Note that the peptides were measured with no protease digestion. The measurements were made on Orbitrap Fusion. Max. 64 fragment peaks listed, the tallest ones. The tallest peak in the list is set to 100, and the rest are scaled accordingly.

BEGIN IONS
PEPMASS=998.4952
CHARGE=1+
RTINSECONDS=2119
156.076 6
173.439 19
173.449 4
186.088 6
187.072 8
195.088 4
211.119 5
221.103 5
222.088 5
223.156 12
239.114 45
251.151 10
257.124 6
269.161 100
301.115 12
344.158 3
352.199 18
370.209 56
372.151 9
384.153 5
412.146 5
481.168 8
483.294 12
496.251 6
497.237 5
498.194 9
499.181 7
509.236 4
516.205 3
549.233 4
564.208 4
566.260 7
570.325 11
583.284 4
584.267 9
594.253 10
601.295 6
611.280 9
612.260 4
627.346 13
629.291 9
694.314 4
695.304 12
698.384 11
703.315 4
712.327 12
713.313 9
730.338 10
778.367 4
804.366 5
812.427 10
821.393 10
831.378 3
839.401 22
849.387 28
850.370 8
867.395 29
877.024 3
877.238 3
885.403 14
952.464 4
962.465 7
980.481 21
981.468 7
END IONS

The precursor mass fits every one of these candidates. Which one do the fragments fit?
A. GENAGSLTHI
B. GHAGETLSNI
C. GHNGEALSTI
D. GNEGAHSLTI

Option A.

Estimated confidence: almost certain
What each peak is: 186.088 [internal NA]; 187.072 [b2]; 211.119 [internal TH-CO]; 221.103 [internal TH-H2O]; 239.114 [internal TH]; 251.151 [y2-H2O]; 269.161 [y2]; 301.115 [b3]; 344.158 [a4]; 352.199 [y3-H2O]; 370.209 [y3]; 372.151 [b4]; 412.146 [b5-NH3]; 483.294 [y4]; 498.194 [b6-H2O]; 499.181 [b6-NH3]; 516.205 [b6]; 570.325 [y5]; 601.295 [a7]; 611.280 [b7-H2O]; 612.260 [b7-NH3]; 627.346 [y6]; 629.291 [b7]; 698.384 [y7]; 712.327 [b8-H2O]; 713.313 [b8-NH3]; 730.338 [b8]; 812.427 [y8]; 839.401 [a9]; 849.387 [b9-H2O]; 850.370 [b9-NH3]; 867.395 [b9]; 980.481 [p-H2O]; 981.468 [p-NH3]